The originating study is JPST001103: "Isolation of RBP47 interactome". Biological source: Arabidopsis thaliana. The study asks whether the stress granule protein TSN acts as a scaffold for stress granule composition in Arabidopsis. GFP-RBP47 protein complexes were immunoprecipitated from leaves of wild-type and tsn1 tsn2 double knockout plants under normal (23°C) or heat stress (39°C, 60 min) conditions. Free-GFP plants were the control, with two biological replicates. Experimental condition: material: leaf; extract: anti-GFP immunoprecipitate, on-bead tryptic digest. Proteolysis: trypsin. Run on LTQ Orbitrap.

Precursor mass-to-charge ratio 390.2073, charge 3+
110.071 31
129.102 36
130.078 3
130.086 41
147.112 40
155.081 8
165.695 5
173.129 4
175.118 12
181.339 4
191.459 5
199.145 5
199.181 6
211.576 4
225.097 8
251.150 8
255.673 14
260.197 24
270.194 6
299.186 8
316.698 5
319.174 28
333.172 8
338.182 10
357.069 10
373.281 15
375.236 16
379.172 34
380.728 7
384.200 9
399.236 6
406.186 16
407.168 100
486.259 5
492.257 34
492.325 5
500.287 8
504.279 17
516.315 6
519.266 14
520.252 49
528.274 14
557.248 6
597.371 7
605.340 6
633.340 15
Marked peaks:
y1+ +R: 175.118
y3+ +SL: 375.236
y4+ +E: 504.279
b2+ +IR: 270.194
b3+ +E: 399.236
b4+ +E: 528.274
b5++ +H: 333.172
y8-H2O++: 519.266
a4+: 500.287
precursor-H2O+++: 384.200
H immonium: 110.071
Suggested sequence: IREEHESLR
Confidence in the match: confident
Modifications: none; Intensity explained: 19%; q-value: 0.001; Measured neutral mass: 1167.600 Da